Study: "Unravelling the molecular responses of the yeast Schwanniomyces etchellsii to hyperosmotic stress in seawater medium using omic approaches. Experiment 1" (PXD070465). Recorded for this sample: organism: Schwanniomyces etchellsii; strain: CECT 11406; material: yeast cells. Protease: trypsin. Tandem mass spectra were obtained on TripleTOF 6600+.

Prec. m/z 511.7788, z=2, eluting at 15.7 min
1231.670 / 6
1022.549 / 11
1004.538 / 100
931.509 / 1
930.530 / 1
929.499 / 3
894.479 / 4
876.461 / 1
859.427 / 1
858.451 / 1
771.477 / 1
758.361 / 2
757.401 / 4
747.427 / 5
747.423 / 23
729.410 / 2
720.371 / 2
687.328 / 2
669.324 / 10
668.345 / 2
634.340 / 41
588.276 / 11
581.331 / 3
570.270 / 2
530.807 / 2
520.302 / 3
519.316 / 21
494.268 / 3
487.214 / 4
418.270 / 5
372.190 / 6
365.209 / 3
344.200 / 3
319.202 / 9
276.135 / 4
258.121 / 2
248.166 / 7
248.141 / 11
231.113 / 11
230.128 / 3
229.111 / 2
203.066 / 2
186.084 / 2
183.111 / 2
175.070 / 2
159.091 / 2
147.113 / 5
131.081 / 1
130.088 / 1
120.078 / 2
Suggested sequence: QFLDTVATK
Confidence: confident
Lower-ranked matches: none found
Modified residues: none
Molecular formula: C46H75N11O15
Precursor error: -1.3 ppm
Matched intensity: 49%
Bonds covered: 7 of 8
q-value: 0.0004
Precursor neutral mass: 1021.543 Da
Residues whose order the peaks leave open: A7-T8
Peak annotations: y1 = 147.113; y3 = 319.202; y4 = 418.270; y5 = 519.316; y6 = 634.340; y7 = 747.423; y8 = 894.479; b2 = 276.135; b8 = 876.461; y1-NH3 = 130.088; y7-H2O = 729.410; y7-H2O^2 = 365.209; b2-H2O = 258.121; b3-NH3 = 372.190; b4-NH3 = 487.214; b5-NH3 = 588.276; b6-NH3 = 687.328; b7-H2O = 757.401; b7-NH3 = 758.361; b8-H2O = 858.451; b8-NH3 = 859.427; a2 = 248.141; precursor = 1022.549; Imm-F = 120.078